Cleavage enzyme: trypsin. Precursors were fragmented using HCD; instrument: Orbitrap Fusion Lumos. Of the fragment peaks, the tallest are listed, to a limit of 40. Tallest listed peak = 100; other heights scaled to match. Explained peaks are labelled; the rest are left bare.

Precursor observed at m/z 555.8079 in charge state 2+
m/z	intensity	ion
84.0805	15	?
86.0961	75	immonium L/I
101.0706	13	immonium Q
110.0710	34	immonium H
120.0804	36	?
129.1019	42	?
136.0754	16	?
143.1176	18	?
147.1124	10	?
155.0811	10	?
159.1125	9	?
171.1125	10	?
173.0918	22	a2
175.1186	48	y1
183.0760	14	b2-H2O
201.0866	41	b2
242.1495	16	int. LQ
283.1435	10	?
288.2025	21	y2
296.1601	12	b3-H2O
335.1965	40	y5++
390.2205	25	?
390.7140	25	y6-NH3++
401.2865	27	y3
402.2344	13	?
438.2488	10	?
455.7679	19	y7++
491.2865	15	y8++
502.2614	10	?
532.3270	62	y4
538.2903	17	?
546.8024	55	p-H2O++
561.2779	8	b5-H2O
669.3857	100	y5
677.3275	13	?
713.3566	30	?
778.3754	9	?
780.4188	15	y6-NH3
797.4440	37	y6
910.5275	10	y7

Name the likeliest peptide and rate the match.
1) EALQHMIIR [0.99]

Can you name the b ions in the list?
b2.

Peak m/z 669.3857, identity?
Identity of m/z 669.3857: y5 - the last 5 residues (HMIIR), charge 1+.

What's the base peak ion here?
The peak at m/z 669.3857 is the ion y5, which here means the last 5 residues (HMIIR), charge 1+.

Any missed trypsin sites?
No missed cleavages.